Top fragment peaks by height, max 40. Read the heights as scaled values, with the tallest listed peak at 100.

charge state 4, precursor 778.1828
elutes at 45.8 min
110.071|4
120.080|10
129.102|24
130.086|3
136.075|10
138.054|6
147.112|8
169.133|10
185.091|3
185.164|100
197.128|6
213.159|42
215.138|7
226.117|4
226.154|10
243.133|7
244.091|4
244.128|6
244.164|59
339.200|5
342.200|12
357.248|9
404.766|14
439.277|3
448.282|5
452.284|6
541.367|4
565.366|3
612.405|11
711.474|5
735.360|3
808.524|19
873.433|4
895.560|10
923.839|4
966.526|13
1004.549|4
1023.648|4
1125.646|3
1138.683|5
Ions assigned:
  147.112 y1
  244.164 y2
  357.248 y3
  541.367 y5
  612.405 y6
  711.474 y7
  808.524 y8
  404.766 y8^2
  895.560 y9
  448.282 y9^2
  1023.648 y10
  1138.683 y11
  966.526 y25^3
  213.159 b2
  342.200 b3
  735.360 b12^2
  873.433 b14^2
  129.102 y1-18
  130.086 y1-17
  226.154 y2-18
  439.277 y9-18^2
  185.164 a2
  169.133 int(PV-28)
  185.091 int(SP)
  197.128 int(PV)
  215.138 int(IE-28)
  243.133 int(IE)
  244.091 int(DQ)
  244.128 int(DK)
  339.200 int(PVAA)
  452.284 int(PVAAI)
  565.366 int(PVAAIL)
  110.071 Imm-H
  136.075 Imm-Y
Leading candidate: VIELDQYLDKDHYILIDKSPVAAILPK - confident
Modifications: none; Molecular formula: C145H233N33O42; Theoretical neutral mass: 3108.7111 Da; Matched intensity: 93%; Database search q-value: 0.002; From protein: Ectonucleotide pyrophosphatase/phosphodiesterase family member 5 (ENPP5, A0A3Q2HFH0); Protein positions: 249-275; Observed mass: 3108.702 Da; Order not fixed by the main ion series: V1-I2, L4-H12, Y13-I14, A23-I24

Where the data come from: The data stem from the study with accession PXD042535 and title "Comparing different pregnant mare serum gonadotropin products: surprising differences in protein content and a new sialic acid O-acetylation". The origin of the sample is Equus caballus. Experimental condition: material: pregnant mare serum gonadotropin product; product: company B. Protein cleavage by trypsin. Acquisition instrument: Q Exactive.